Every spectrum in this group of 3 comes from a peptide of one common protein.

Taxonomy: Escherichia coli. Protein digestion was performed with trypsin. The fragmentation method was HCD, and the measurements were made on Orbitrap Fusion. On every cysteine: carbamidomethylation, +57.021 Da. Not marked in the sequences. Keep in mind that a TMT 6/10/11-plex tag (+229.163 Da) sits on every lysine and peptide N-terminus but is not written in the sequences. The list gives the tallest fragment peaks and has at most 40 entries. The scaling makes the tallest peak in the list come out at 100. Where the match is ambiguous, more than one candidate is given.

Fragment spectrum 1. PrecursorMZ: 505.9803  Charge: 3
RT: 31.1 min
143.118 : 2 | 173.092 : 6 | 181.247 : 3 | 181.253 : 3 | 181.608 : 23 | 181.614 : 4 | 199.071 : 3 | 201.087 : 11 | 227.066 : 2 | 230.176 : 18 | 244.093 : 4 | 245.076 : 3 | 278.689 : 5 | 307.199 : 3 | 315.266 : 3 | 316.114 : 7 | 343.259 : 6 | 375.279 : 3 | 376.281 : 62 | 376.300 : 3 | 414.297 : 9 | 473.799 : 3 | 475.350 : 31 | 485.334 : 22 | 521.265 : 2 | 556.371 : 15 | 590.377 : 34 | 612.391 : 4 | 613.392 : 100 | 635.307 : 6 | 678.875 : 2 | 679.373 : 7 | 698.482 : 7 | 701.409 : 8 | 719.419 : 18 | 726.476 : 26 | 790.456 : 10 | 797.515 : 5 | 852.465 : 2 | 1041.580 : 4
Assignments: 376.281 y1; 475.350 y2; 590.377 y3; 719.419 y4; 790.456 y5; 343.259 b1; 414.297 b2; 485.334 b3; 556.371 b4; 613.392 b5; 726.476 b6; 797.515 b7; 1041.580 b9; 701.409 y4-H2O; 315.266 a1; 698.482 a6
Potential peptides:
#1 LAAAGIAEDVK [99%]

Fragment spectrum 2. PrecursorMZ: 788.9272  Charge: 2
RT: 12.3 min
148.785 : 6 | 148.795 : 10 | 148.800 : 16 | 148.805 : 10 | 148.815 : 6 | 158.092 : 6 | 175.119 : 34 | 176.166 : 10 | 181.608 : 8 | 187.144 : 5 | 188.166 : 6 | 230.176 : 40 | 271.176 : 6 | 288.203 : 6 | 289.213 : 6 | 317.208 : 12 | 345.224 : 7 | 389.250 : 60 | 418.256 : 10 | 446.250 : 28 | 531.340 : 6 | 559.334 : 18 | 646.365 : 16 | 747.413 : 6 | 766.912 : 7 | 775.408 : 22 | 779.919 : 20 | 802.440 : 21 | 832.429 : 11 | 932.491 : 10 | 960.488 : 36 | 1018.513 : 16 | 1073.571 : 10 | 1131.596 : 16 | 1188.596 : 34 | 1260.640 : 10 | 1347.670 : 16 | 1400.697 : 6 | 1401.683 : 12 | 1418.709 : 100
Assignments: 175.119 y1; 288.203 y2; 389.250 y3; 802.440 y7; 1018.513 y9; 1131.596 y10; 1260.640 y11; 317.208 b1; 446.250 b2; 559.334 b3; 646.365 b4; 775.408 b5; 832.429 b6; 960.488 b7; 1073.571 b8; 1188.596 b9; 158.092 y1-NH3; 271.176 y2-NH3; 418.256 a2; 531.340 a3; 747.413 a5; 932.491 a7; 779.919 precursor-H2O++
Potential peptides:
#1 SELSEGQIDTLR [99%]

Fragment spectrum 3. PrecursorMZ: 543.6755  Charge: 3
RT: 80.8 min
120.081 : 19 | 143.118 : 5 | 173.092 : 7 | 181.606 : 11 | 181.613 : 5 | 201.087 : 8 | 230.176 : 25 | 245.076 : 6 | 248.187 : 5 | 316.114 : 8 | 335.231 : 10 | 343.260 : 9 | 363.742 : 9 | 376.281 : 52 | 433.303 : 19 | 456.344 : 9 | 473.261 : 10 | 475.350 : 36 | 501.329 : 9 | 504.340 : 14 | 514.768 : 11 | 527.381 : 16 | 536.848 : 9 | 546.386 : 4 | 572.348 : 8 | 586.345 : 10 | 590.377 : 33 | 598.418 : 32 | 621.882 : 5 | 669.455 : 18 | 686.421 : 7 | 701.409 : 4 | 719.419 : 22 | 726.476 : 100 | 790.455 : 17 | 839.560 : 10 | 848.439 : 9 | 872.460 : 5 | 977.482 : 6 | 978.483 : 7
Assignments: 376.281 y1; 475.350 y2; 590.377 y3; 719.419 y4; 790.455 y5; 343.260 b1; 456.344 b2; 527.381 b3; 598.418 b4; 669.455 b5; 726.476 b6; 839.560 b7; 701.409 y4-H2O; 173.092 internal AE-CO; 201.087 internal AE
Potential peptides:
#1 ILAAAGIAEDVK [99%]

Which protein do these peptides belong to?
Small ribosomal subunit protein uS13 (rpsM, P0A7T1).

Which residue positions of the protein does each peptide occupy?
ILAAAGIAEDVK (33-44), LAAAGIAEDVK (34-44), SELSEGQIDTLR (46-57).

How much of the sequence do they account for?
Of 118 residues, they cover 24 (20%).